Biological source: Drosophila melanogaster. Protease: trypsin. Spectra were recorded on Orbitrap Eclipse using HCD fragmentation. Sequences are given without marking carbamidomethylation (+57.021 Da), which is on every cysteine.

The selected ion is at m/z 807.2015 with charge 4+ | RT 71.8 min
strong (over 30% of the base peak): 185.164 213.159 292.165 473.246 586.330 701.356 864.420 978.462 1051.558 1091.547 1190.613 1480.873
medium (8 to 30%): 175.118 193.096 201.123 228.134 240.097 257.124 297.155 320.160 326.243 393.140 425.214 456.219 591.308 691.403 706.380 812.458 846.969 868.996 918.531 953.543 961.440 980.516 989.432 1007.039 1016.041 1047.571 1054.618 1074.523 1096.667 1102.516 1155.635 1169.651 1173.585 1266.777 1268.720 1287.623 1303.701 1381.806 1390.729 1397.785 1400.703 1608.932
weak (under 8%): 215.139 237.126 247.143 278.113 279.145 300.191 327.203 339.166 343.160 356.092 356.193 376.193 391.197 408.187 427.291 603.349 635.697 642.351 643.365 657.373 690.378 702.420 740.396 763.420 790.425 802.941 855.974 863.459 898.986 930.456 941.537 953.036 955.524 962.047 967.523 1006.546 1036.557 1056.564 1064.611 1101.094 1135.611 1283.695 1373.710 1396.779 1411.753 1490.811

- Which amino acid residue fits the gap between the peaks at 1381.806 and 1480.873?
  The two peaks differ by 99.067; this matches valine (V), residue mass 99.068.

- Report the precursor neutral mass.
  Taking the proton mass 1.00728 off the m/z and then multiplying by 4 gives 3224.777 Da.

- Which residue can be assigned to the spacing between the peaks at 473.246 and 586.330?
  The distance between the peaks is 113.084, which fits the residue mass of leucine or isoleucine (L/I), 113.084.

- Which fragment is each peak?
  y1+ = 175.118 | y3+ = 376.193 | y4+ = 473.246 | y4++ = 237.126 | y5+ = 586.330 | y6+ = 701.356 | y7+ = 864.420 | y8+ = 978.462 | y9+ = 1091.547 | y10+ = 1190.613 | y11+ = 1303.701 | y12+ = 1390.729 | y17++ = 980.516 | y26+++ = 967.523 | b2+ = 213.159 | b3+ = 326.243 | b4+ = 427.291 | b6+ = 643.365 | b10+ = 1096.667 | b12+ = 1266.777 | b13+ = 1381.806 | b13++ = 691.403 | b14+ = 1480.873 | b15+ = 1608.932 | b16++ = 868.996 | b17++ = 918.531 | b18++ = 962.047 | y4-NH3+ = 456.219 | y8-NH3+ = 961.440 | y9-NH3+ = 1074.523 | y10-NH3+ = 1173.585 | y12-NH3+ = 1373.710 | y19-H2O++ = 1056.564 | y23-NH3++ = 1283.695 | b18-H2O++ = 953.036 | a2+ = 185.164 | precursor-NH3++++ = 802.941 | internal SL = 201.123 | internal IT = 215.139 | internal VQ = 228.134 | internal QQ = 257.124 | internal NY = 278.113 | internal VSL = 300.191 | internal VIN = 327.203 | internal DVQ = 343.160 | internal VQQ = 356.193 | internal INY = 391.197 | internal NYD = 393.140 | b18-H2O++ M+1 = 953.543

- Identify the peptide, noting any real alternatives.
  VLITTDLLARGIDVQQVSLVINYDLPSNR [0.99]

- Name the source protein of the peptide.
  Eukaryotic initiation factor 4A (eIF4A, Q02748), residues 322 to 350; number of other genes with the same peptide: 1.

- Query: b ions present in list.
  b2, b3, b4, b6, b10, b12, b13, b14, b15, b16, b17 and b18.